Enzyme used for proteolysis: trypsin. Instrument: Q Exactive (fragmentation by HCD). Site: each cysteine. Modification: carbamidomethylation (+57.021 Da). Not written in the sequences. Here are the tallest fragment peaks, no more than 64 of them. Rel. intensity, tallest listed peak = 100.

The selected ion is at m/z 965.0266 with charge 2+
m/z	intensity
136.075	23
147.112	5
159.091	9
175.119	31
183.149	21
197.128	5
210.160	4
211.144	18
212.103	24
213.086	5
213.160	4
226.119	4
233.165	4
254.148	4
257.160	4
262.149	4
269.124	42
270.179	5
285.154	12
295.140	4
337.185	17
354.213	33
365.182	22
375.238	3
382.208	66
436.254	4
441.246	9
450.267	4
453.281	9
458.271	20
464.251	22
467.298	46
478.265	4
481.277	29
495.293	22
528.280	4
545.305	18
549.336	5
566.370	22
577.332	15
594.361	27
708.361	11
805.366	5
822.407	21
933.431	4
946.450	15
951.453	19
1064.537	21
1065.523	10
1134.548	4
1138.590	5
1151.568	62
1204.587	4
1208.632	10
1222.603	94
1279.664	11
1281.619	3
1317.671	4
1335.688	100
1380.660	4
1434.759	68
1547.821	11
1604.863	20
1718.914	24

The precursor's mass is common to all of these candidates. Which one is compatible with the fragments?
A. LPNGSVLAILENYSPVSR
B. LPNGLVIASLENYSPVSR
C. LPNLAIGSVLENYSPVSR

It's B: LPNGLVIASLENYSPVSR.

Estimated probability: 99%
Fragment ions:
m/z 1335.688: y12
m/z 1222.603: y11
m/z 1434.759: y13
m/z 382.208: b4
m/z 1151.568: y10
m/z 467.298: a5
m/z 269.124: internal PNG
m/z 354.213: a4
m/z 175.119: y1
m/z 481.277: internal PNGLV
m/z 594.361: b6
m/z 1718.914: y16
m/z 212.103: internal PN
m/z 136.075: imm Y
m/z 365.182: b4-NH3
m/z 566.370: a6
m/z 495.293: b5
m/z 1064.537: y9
m/z 822.407: y7
m/z 183.149: a2
m/z 458.271: y4
m/z 1604.863: y15
m/z 951.453: y8
m/z 545.305: y5
m/z 211.144: b2
m/z 577.332: b6-NH3
m/z 285.154: internal NGL
m/z 708.361: y6
m/z 441.246: y4-NH3
m/z 270.179: internal GLV
m/z 197.128: internal PV
m/z 478.265: b5-NH3
m/z 1204.587: y11-H2O
m/z 213.160: internal LV
m/z 1317.671: y12-H2O
m/z 262.149: y2
m/z 1134.548: y10-NH3
m/z 528.280: y5-NH3